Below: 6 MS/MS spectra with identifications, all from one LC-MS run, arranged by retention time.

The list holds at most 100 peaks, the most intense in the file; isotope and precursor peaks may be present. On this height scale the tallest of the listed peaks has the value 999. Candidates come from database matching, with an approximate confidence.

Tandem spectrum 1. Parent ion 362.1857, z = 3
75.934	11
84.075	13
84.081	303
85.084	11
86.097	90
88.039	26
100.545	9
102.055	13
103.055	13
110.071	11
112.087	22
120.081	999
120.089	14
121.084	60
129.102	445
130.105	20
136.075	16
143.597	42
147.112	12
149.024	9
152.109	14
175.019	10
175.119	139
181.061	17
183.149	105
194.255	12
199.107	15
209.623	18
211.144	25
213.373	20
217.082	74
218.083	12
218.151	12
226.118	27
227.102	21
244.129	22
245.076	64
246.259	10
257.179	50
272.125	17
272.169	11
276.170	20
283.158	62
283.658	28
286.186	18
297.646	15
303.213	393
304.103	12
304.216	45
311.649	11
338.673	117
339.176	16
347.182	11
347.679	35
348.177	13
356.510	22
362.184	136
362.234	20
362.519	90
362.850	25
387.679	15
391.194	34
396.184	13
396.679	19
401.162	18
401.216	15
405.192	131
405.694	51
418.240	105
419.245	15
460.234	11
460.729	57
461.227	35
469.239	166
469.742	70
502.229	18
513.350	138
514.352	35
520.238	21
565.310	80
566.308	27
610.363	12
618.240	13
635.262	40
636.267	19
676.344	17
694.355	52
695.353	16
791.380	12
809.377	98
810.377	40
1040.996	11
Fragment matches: 175.119 = y_1 +R, 303.213 = y_2 +K, 152.109 = y_2++, 418.240 = y_3 +D, 209.623 = y_3++, 565.310 = y_4 +F, 283.158 = y_4++, 694.355 = y_5 +E, 347.679 = y_5++, 809.377 = y_6 +D, 405.192 = y_6++, 469.239 = y_7++ +K, 276.170 = b_2 +FK, 391.194 = b_3 +D, 520.238 = b_4 +E, 286.186 = y_2-NH3, 143.597 = y_2-NH3++, 401.216 = y_3-NH3, 676.344 = y_5-H2O, 338.673 = y_5-H2O++, 396.184 = y_6-H2O++, 396.679 = y_6-NH3++, 460.234 = y_7-H2O++, 460.729 = y_7-NH3++, 502.229 = b_4-H2O, 356.510 = prec-NH3+++, 362.184 = prec+++, 217.082 = DE-CO internal, 244.129 = KD internal, 245.076 = DE internal, 84.081 = K-NH3 immonium, 88.039 = D immonium, 102.055 = E immonium, 112.087 = R-NH3 immonium, 120.081 = F immonium, 85.084 = K-NH3 immonium iso1, 121.084 = F immonium iso1, 218.083 = DE-CO internal iso1, 283.658 = y_4++ iso1, 304.216 = y_2 iso1, 339.176 = y_5-H2O++ iso1, 348.177 = y_5++ iso1, 362.519 = prec+++ iso1, 405.694 = y_6++ iso1, 419.245 = y_3 iso1, 461.227 = y_7-NH3++ iso1, 469.742 = y_7++ iso1, 695.353 = y_5 iso1, 810.377 = y_6 iso1
Candidate peptides:
1. FKDEFDKR: 0.99

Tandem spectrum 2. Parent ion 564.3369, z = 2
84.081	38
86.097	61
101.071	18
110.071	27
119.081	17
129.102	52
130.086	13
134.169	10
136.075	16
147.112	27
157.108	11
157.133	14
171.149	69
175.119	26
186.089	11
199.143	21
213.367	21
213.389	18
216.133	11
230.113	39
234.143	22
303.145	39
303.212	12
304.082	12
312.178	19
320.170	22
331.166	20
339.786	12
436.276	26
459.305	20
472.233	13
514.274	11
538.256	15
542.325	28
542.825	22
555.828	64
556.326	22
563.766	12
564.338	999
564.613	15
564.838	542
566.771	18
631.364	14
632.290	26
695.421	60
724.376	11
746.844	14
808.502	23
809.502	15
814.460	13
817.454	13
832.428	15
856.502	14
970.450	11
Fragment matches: 175.119 = y_1 +R, 695.421 = y_6, 808.502 = y_7 +I, 320.170 = b_2 +YR, 856.502 = b_7, 157.108 = y_1-H2O, 303.145 = b_2-NH3, 555.828 = prec-NH3++, 564.338 = prec++, 84.081 = K-NH3 immonium, 86.097 = L/I immonium, 136.075 = Y immonium, 556.326 = prec-NH3++ iso1, 564.838 = prec++ iso1, 809.502 = y_7 iso1
Candidate peptides:
1. YRIPTPKPR: 0.99

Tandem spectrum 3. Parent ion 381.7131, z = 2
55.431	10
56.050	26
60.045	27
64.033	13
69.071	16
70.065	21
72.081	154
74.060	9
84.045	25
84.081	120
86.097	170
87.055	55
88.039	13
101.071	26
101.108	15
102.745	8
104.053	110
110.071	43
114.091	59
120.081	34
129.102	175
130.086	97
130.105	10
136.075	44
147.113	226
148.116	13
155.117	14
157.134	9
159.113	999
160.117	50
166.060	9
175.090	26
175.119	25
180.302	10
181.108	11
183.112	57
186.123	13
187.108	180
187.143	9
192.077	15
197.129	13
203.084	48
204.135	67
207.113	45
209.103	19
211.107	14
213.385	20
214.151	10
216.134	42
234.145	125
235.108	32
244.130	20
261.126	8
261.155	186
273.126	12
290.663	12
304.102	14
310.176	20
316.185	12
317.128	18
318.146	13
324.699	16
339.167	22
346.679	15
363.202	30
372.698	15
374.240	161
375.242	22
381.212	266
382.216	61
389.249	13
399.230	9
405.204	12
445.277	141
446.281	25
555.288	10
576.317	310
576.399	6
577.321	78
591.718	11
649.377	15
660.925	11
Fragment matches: 147.113 = y_1 +K, 204.135 = y_2 +G, 261.155 = y_3 +G, 374.240 = y_4 +L, 445.277 = y_5 +A, 576.317 = y_6 +M, 187.108 = b_2 +SV, 318.146 = b_3 +M, 129.102 = y_1-H2O, 130.086 = y_1-NH3, 186.123 = y_2-H2O, 244.130 = y_3-NH3, 60.045 = a_1, 159.113 = a_2, 175.090 = MA-CO internal, 203.084 = MA internal, 72.081 = V immonium, 84.081 = K-NH3 immonium, 86.097 = L/I immonium, 101.108 = K immonium, 104.053 = M immonium, 130.105 = y_1-H2O iso1, 148.116 = y_1 iso1, 160.117 = a_2 iso1, 375.242 = y_4 iso1, 446.281 = y_5 iso1, 577.321 = y_6 iso1
Candidate peptides:
1. SVMALGGK: 0.99

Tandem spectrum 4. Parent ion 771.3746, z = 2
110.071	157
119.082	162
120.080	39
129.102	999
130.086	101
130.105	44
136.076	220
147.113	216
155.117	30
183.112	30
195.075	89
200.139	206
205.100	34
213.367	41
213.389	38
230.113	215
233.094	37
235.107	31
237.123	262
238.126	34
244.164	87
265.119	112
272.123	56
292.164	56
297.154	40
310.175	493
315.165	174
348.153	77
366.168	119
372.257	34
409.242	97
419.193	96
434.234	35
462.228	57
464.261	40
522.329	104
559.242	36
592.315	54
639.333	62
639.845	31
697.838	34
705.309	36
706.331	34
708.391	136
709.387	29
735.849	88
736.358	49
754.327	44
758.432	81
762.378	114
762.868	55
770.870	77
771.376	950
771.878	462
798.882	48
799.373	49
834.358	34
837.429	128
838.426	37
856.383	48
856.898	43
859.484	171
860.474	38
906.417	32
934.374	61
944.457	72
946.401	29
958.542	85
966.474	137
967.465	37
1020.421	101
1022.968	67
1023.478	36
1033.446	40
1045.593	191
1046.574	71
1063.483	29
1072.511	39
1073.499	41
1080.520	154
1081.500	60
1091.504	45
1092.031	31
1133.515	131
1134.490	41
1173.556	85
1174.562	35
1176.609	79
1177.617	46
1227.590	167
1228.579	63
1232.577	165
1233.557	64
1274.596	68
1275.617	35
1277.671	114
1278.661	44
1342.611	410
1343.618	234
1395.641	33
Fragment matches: 147.113 = y_1 +K, 310.175 = y_2 +Y, 409.242 = y_3 +V, 522.329 = y_4 +L, 708.391 = y_6 +GE, 837.429 = y_7 +E, 966.474 = y_8 +E, 1080.520 = y_9 +N, 1227.590 = y_10 +F, 1342.611 = y_11 +D, 735.849 = y_12++ +K, 200.139 = b_2 +AK, 315.165 = b_3 +D, 462.228 = b_4 +F, 705.309 = b_6 +NE, 834.358 = b_7 +E, 1020.421 = b_9 +GE, 1133.515 = b_10 +L, 1232.577 = b_11 +V, 1395.641 = b_12 +Y, 129.102 = y_1-H2O, 130.086 = y_1-NH3, 292.164 = y_2-H2O, 1063.483 = y_9-NH3, 183.112 = b_2-NH3, 297.154 = b_3-H2O, 559.242 = b_5-NH3, 762.378 = prec-H2O++, 762.868 = prec-NH3++, 771.376 = prec++, 120.080 = F immonium, 136.076 = Y immonium, 130.105 = y_1-H2O iso1, 771.878 = prec++ iso1, 838.426 = y_7 iso1, 1343.618 = y_11 iso1
Candidate peptides:
1. AKDFNEEGELVYK: 0.99
Another precursor seems to contribute: TYTMSVTGELSKPK, charge 2, m/z 771.40; its peaks: 244.164 = y_2, 265.119 = b_2, 366.168 = b_3, 372.257 = y_3, 859.484 = y_8, 1045.593 = y_10, 1277.671 = y_12

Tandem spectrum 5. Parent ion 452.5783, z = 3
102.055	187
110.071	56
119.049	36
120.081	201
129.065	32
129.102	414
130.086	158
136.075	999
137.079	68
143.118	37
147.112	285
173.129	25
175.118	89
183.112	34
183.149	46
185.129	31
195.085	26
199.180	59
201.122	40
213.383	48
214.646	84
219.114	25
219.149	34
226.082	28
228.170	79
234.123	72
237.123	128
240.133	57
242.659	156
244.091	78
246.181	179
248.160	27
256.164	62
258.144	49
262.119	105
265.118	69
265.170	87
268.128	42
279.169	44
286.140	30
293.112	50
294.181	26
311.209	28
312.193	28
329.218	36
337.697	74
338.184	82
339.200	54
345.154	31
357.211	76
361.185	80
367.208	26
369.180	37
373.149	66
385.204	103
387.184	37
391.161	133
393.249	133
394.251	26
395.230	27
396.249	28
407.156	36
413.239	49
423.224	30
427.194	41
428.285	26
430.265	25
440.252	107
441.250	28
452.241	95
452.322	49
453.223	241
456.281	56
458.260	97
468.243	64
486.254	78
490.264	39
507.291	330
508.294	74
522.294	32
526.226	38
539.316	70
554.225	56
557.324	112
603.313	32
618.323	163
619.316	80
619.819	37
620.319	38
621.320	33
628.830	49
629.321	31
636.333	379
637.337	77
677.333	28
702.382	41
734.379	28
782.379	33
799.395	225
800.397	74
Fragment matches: 147.112 = y_1 +K, 246.181 = y_2 +V, 393.249 = y_3 +F, 507.291 = y_4 +N, 636.333 = y_5 +E, 799.395 = y_6 +Y, 628.830 = y_10++, 228.170 = b_2 +VK, 357.211 = b_3 +E, 456.281 = b_4 +V, 557.324 = b_5 +T, 279.169 = b_5++, 129.102 = y_1-H2O, 130.086 = y_1-NH3, 490.264 = y_4-NH3, 618.323 = y_5-H2O, 339.200 = b_3-H2O, 539.316 = b_5-H2O, 702.382 = b_6-H2O, 329.218 = a_3, 428.285 = a_4, 173.129 = VT-CO internal, 183.112 = VT-H2O internal, 201.122 = VT internal, 226.082 = EN-H2O internal, 234.123 = NF-CO internal, 237.123 = TY-CO internal, 240.133 = KE-H2O internal, 244.091 = EN internal, 258.144 = KE internal, 262.119 = NF internal, 265.118 = TY internal, 293.112 = YE internal, 361.185 = NFV internal, 373.149 = ENF-H2O internal, 391.161 = ENF internal, 407.156 = YEN internal, 458.260 = KEVT internal, 554.225 = YENF internal, 102.055 = E immonium, 120.081 = F immonium, 136.075 = Y immonium, 137.079 = Y immonium iso1, 394.251 = y_3 iso1, 508.294 = y_4 iso1, 637.337 = y_5 iso1, 800.397 = y_6 iso1
Candidate peptides:
1. VKEVTYENFVK: 0.99

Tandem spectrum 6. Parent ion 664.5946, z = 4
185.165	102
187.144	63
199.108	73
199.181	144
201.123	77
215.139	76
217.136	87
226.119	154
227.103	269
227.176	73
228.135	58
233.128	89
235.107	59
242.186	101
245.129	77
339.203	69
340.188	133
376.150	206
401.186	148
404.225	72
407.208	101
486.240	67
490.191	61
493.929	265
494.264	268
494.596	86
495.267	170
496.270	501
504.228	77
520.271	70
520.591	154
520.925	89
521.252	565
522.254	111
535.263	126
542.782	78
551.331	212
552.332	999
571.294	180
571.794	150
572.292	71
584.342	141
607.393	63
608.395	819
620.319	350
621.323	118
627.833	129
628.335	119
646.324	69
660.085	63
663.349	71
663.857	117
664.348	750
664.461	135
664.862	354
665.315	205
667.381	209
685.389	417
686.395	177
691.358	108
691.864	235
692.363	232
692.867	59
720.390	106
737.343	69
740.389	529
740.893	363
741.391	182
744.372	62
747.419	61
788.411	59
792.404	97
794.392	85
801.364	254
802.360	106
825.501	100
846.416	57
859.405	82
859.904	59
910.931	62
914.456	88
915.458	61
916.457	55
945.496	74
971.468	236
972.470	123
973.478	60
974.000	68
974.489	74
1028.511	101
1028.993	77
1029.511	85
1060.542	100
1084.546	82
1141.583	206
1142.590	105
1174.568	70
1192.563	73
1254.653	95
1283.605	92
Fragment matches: 407.208 = y_3 +TMR, 521.252 = y_4 +N, 620.319 = y_5 +V, 691.358 = y_6 +A, 792.404 = y_7 +T, 1192.563 = y_11, 737.343 = y_14++ +SGH, 859.405 = y_16++ +MI, 242.186 = b_2 +IK, 504.228 = y_4-NH3, 1028.993 = y_19-H2O++, 974.000 = b_18-H2O++, 974.489 = b_18-NH3++, 522.254 = y_4 iso1, 621.323 = y_5 iso1, 859.904 = y_16++ iso1
Candidate peptides:
1. IKPEIPFIMISGHGDLDTAVNTMR: 0.90

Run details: Organism of origin: Maribacter sp. MAR_2009_72. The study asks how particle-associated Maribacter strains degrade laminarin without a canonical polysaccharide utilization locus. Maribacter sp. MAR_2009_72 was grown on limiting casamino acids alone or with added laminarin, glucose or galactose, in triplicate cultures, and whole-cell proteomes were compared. Sample conditions: strain: MAR_2009_72 (DSM 29384); material: cells; medium: HaHa_100V with 0.3 g/L casamino acids; treatment: galactose; dose: 2 g/L; time: harvest at OD600 0.25. Protease used: trypsin. Instrument and fragmentation method: Q Exactive HF, HCD.